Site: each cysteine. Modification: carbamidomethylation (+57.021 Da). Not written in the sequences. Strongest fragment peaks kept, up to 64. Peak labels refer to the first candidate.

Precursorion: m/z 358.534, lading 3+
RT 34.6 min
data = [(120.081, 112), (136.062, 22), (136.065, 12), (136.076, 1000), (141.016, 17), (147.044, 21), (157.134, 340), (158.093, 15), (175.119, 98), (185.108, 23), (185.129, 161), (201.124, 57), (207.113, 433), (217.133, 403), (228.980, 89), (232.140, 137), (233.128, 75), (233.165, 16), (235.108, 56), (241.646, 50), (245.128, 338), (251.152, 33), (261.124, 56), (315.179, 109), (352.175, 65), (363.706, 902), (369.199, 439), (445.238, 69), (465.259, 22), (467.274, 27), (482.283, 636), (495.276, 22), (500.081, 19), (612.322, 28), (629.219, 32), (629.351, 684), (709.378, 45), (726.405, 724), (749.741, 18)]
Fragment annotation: [(136.076, "immonium Y"), (363.706, "y6++"), (726.405, "y6"), (629.351, "y5"), (482.283, "y4"), (369.199, "y3"), (207.113, "int(AY-CO)"), (217.133, "int(PF-CO)"), (157.134, "a2"), (245.128, "int(PF)"), (185.129, "b2"), (232.140, "y2"), (120.081, "immonium F"), (315.179, "y5++"), (175.119, "y1"), (233.128, "int(YP-CO)"), (352.175, "y3-NH3"), (261.124, "int(YP)"), (235.108, "int(AY)"), (241.646, "y4++"), (709.378, "y6-NH3"), (251.152, "int(IH)"), (612.322, "y5-NH3"), (465.259, "y4-NH3"), (158.093, "y1-NH3")]
Peptide: LAYPFIHGR, confident
Elemental formula: C52H76N14O11 | Matched intensity: 94% | Cleavages seen: 7 of 8 | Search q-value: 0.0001

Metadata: Sample conditions: organism: Metallosphaera javensis; material: whole cells; treatment: none (host monoculture). The digest was prepared with trypsin. Mass spectrometer Orbitrap Exploris 480, fragmentation HCD.